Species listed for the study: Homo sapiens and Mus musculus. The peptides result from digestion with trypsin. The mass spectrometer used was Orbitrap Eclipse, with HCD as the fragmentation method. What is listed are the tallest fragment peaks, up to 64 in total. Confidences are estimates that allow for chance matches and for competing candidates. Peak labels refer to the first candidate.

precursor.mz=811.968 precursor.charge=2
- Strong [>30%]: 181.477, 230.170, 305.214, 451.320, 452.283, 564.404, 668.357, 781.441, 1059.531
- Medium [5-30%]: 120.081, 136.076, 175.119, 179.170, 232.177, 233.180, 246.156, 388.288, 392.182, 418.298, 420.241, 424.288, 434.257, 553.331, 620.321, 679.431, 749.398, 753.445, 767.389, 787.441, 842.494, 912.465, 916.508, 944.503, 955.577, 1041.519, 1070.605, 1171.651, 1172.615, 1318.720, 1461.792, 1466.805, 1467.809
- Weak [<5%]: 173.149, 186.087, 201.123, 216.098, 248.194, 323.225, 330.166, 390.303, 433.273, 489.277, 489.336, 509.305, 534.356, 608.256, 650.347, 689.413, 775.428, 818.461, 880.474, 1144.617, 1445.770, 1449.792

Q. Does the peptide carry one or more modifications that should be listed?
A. Yes, it bears a TMTpro tag on the N-terminus and a TMTpro tag on K8.

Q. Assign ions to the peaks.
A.
451.320,y1 +K(+304.21)
564.404,y2 +I
679.431,y3 +D
842.494,y4 +Y
955.577,y5 +L
1070.605,y6 +D
1171.651,y7 +T
452.283,b1 +(+304.21)-F
553.331,b2 +T
668.357,b3 +D
781.441,b4 +L
944.503,b5 +Y
1059.531,b6 +D
1172.615,b7 +I
650.347,b3-H2O
1041.519,b6-H2O
424.288,a1
753.445,a4
916.508,a5
1144.617,a7
330.166,int(TDL)
392.182,int(DLY)
120.081,immonium F
136.076,immonium Y
305.214,cleaved tag

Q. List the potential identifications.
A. (+304.21)-FTDLYDIK(+304.21) [very high]

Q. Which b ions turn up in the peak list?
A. b1, b2, b3, b4, b5, b6 and b7.